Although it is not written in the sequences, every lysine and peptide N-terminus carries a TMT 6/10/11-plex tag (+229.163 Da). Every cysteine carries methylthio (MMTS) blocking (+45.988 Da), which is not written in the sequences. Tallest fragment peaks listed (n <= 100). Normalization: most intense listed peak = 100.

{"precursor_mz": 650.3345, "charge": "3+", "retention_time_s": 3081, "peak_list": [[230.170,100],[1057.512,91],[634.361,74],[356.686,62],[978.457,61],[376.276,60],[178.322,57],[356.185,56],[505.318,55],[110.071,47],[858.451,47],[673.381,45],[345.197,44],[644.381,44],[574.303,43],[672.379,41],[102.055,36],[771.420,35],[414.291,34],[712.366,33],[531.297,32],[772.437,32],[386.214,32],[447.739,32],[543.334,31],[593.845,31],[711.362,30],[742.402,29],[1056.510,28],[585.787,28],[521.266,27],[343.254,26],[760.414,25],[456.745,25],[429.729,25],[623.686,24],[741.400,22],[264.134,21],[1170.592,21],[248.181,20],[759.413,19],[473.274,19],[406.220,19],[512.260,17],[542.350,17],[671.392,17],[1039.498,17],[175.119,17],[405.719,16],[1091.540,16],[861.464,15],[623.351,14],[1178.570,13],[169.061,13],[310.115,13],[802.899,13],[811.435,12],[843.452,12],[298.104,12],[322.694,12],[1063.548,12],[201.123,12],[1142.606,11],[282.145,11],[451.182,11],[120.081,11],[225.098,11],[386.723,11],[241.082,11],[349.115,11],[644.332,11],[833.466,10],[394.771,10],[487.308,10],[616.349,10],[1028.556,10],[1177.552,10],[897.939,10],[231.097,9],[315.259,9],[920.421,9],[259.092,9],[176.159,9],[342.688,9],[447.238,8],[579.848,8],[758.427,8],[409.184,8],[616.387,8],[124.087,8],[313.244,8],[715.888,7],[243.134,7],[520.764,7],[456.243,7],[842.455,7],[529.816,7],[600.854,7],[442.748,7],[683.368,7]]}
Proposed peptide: N[Deamidated]SVLQCGISHEEK
Estimated probability: 0.99
Other possibilities: none found
Theoretical neutral mass: 1947.9800 Da
Mass error: +0.9 ppm
Matched intensity: 37%
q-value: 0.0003
Protein: AMP deaminase 1 (Ampd1, Q3V1D3)
Position in protein: 683-695
Measured neutral mass: 1947.982 Da
Residues the ladder does not order: S2-V3
Fragment assignments: 230.170 (cleaved tag); 634.361 (y3); 978.457 (b7); 376.276 (y1); 505.318 (y2); 110.071 (Imm-H); 858.451 (y5); 345.197 (b1); 644.381 (b4); 102.055 (Imm-E); 771.420 (y4); 531.297 (b3); 772.437 (b5); 386.214 (y4++); 429.729 (y5++); 1091.540 (b8); 1178.570 (b9); 802.899 (y12++); 1063.548 (a8); 644.332 (parent-H2O+++); 487.308 (y2-H2O); 616.349 (y3-H2O); 1028.556 (y7); 1177.552 (y8); 616.387 (a4)

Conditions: The material is from Mus musculus. Recorded for this sample: strain: C57BL/6J; material: quadriceps muscle; extract: TiO2 phosphopeptide enrichment (acetyl-lysine flow-through); sex: male; mixed groups: young, aged, aged + Corylin, pooled reference. The digesting enzyme was trypsin. Mass spectrometer: Orbitrap Fusion Lumos.